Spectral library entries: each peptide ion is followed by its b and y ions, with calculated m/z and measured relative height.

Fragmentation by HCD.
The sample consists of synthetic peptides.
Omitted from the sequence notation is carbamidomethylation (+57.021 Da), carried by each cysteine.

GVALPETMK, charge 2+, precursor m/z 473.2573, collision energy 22
147.11 30 y1+
157.10 400 b2+
228.13 519 b3+
303.15 100 y5++
341.22 140 b4+
359.69 30 y6++
379.20 20 y3+
395.21 20 y7++
605.30 999 y5+
718.38 220 y6+
789.42 859 y7+

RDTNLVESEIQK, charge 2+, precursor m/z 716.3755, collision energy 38
147.11 160 y1+
272.14 60 b2+
275.17 120 y2+
350.19 90 b6++
373.18 20 b3+
388.26 80 y3+
414.71 50 b7++
458.23 20 b8++
487.23 90 b4+
517.30 10 y4+
600.31 340 b5+
604.33 40 y5+
699.38 280 b6+
733.37 20 y6+
828.42 290 b7+
915.45 160 b8+
1044.50 999 b9+
1157.58 160 b10+
1285.64 60 b11+

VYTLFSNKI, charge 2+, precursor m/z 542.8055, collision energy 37
132.10 160 y1+
260.20 919 y2+
263.14 999 b2+
364.19 470 b3+
374.24 290 y3+
461.27 709 y4+
608.34 809 y5+
721.42 270 y6+
822.47 539 y7+
985.54 130 y8+

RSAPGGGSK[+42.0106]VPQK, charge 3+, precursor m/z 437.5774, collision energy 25
147.11 100 y1+
186.62 10 y3++
206.62 20 b4++
235.13 90 b5++
263.64 270 b6++
275.17 50 y2+
292.15 80 b7++
315.18 400 b3+
321.20 80 y5++
335.67 20 b8++
364.72 120 y6++
372.22 999 y3+
393.23 80 y7++
420.72 60 b9++
421.74 20 y8++
469.25 340 b5+
470.25 120 b10++
471.29 340 y4+
498.78 60 y10++
526.27 270 b6+
583.29 360 b7+
641.40 270 y5+
670.33 140 b8+
728.43 150 y6+
785.45 80 y7+
840.43 220 b9+
842.47 60 y8+
899.49 80 y9+
939.50 90 b10+

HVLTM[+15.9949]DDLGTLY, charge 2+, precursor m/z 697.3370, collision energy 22
182.08 238 y1+
237.13 34 b2+
295.17 601 y2+
350.22 34 b3+
396.21 45 y3+
414.68 57 b7++
451.27 23 b4+
453.23 57 y4+
471.22 250 b8++
499.73 182 b9++
550.26 647 b10++
566.32 23 y5+
598.30 465 b5+
606.80 125 b11++
713.33 34 b6+
828.36 193 b7+
941.44 295 b8+
998.46 227 b9+
1099.51 999 b10+
1212.59 204 b11+

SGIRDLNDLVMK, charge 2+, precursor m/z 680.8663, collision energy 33
147.11 490 y1+
258.14 10 b3+
278.15 899 y2+
377.22 170 y3+
378.70 20 b7++
414.25 30 b4+
436.22 370 b8++
490.31 140 y4+
492.76 110 b9++
529.27 50 b5+
542.29 20 b10++
605.33 20 y5+
642.36 40 b6+
756.40 50 b7+
832.46 10 y7+
871.43 999 b8+
947.49 20 y8+
984.51 649 b9+
1083.58 639 b10+
1214.62 170 b11+

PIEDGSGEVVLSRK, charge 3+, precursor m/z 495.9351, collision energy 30
147.11 100 y1+
211.14 200 b2+
252.17 100 y4++
301.70 230 y5++
303.21 40 y2+
340.19 120 b3+
351.24 150 y6++
390.25 400 y3+
415.76 20 y7++
444.27 30 y8++
455.21 140 b4+
487.79 50 y9++
503.33 999 y4+
512.24 30 b5+
516.30 180 y10++
573.81 200 y11++
599.27 60 b6+
602.40 819 y5+
638.33 619 y12++
656.29 110 b7+
694.87 240 y13++
701.47 220 y6+
785.33 390 b8+
830.51 30 y7+
884.40 290 b9+
887.53 60 y8+
974.56 20 y9+
983.47 30 b10+
1031.58 30 y10+
1146.61 30 y11+

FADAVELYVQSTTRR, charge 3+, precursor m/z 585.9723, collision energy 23
219.11 270 b2+
334.14 110 b3+
405.18 60 b4+
504.25 30 b5+
505.77 20 y8++
562.31 50 y9++
626.84 250 y10++
676.37 220 y11++
711.89 180 y12++
769.40 999 y13++
804.92 270 y14++

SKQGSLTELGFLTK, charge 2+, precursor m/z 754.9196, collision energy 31
147.11 200 y1+
216.13 949 b2+
248.16 470 y2+
344.19 529 b3+
361.24 220 y3+
401.21 120 b4+
488.25 70 b5+
508.31 120 y4+
565.33 519 y5+
583.33 80 y11++
601.33 110 b6+
647.36 90 y12++
678.42 350 y6+
702.38 70 b7+
711.40 190 y13++
807.46 260 y7+
831.42 80 b8+
908.51 559 y8+
944.50 80 b9+
1001.53 110 b10+
1021.59 270 y9+
1108.62 230 y10+
1148.59 160 b11+
1165.65 999 y11+
1261.68 70 b12+
1293.70 549 y12+
1362.73 40 b13+

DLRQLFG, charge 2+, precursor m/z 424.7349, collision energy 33
223.11 360 y2+
229.12 50 b2+
257.14 100 b4++
313.68 40 b5++
385.22 180 b3+
513.28 709 b4+
620.35 150 y5+
626.36 999 b5+
773.43 40 b6+